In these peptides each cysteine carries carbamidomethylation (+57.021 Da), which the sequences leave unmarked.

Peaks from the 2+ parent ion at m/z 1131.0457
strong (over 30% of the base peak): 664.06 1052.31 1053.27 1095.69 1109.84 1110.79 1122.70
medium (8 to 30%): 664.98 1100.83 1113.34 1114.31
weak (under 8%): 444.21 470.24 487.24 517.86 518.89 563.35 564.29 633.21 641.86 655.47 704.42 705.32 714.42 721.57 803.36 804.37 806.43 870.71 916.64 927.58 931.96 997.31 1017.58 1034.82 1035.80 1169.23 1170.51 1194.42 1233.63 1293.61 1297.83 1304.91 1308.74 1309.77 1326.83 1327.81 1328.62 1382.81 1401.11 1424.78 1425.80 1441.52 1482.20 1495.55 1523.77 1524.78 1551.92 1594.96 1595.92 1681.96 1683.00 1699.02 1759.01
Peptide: [+43.0058]-DSQLYAVDYETLTRPFSGR - 0.85
Mass error: +0.4 ppm
Matched intensity: 37%
Species: Homo sapiens
Measured neutral mass: 2260.077 Da
Order not fixed by the main ion series: S2-L4, Y5-D8, Y9-E10, T11-R14, P15-R19
Fragment ions: y5 563.35 | y9 1034.82 | y9 2+ 517.86 | y11 +YE 1326.83 | y11 2+ 664.06 | y18 2+ 1052.31 | b4 487.24 | b14 1699.02 | y8-NH3 916.64 | y9-NH3 1017.58 | y11-NH3 1309.77 | y13-NH3 1523.77 | y14-NH3 1594.96 | b6-NH3 704.42 | b13-H2O 1524.78 | b14-NH3 1681.96 | y5 13C 564.29 | b6-NH3 13C 705.32 | y9 13C 1035.80 | y11 13C 1327.81 | y14-NH3 13C 1595.92 | b14-NH3 13C 1683.00

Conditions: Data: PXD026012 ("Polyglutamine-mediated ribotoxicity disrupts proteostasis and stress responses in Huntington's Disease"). The study covers Homo sapiens and Mus musculus. Proteins were cut into peptides with trypsin. Low-resolution MS/MS; allow 0.5 m/z on fragment masses.